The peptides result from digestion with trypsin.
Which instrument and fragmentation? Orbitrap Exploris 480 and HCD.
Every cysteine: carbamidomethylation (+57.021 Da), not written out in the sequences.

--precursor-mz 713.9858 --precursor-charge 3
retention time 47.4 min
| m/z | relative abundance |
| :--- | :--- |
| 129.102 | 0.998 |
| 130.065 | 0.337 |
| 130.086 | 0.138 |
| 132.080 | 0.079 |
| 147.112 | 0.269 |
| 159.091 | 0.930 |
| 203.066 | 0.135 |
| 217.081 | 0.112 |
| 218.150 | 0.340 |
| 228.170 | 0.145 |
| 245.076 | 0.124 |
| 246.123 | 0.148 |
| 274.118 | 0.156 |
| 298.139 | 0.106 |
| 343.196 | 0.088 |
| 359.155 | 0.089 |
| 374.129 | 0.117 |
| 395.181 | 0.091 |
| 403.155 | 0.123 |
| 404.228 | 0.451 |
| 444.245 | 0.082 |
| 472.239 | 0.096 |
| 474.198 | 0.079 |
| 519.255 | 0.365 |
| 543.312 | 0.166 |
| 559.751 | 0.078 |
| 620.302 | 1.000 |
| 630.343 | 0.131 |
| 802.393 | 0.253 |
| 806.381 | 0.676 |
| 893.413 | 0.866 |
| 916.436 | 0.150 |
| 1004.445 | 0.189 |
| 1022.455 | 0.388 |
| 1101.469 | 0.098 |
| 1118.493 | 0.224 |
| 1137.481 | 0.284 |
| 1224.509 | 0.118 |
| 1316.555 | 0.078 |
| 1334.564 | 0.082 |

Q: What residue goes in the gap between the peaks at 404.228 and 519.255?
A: The observed gap, 115.027, agrees with the residue mass of aspartate (D), 115.027.

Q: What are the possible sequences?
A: VKDSLSGDNSDESWTDWAK
How sure: high

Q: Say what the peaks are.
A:
y1-H2O	129.102
y1-NH3	130.086
y1	147.112
W immonium	159.091
DS internal	203.066
ES internal	217.081
y2	218.150
b2	228.170
DE internal	245.076
SW-CO internal	246.123
SW internal	274.118
b3	343.196
SGDN internal	374.129
y6-NH3²⁺	395.181
y3	404.228
KDSL internal	444.245
TDWA internal	474.198
y4	519.255
b5	543.312
b11²⁺	559.751
y5	620.302
b6	630.343
b8	802.393
y6	806.381
y7	893.413
b9	916.436
y8-H2O	1004.445
y8	1022.455
b11-NH3	1101.469
b11	1118.493
y9	1137.481
y10	1224.509
b13-H2O	1316.555
b13	1334.564

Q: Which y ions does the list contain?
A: y1, y2, y3, y4, y5, y6, y7, y8, y9 and y10.

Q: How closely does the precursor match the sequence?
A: Expected m/z 713.9870; deviation -1.7 ppm.

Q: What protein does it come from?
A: (rape) hypothetical protein (BnaAnng35040D, A0A078JTB5, Brassica napus), residues 138 to 156; the same sequence is also encoded elsewhere (other genes: 1).